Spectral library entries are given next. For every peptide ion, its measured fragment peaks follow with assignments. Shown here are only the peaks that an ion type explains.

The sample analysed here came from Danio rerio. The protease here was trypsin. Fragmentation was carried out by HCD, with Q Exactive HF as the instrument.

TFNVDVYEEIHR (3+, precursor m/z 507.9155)
BEGIN PEAKS
221.129:999 a2
120.081:498 Imm-F
186.124:344 int(NV-CO)
846.411:335 y6
1060.508:309 y8
136.076:304 Imm-Y
175.120:302 y1
683.346:281 y5
110.072:254 Imm-H
214.120:207 int(NV)
329.146:182 int(NVD)
945.481:160 y7
554.304:146 y4
425.261:135 y3
249.126:103 b2
295.151:95 y2-NH3
423.708:82 y6 2+
END PEAKS
Probability: 0.99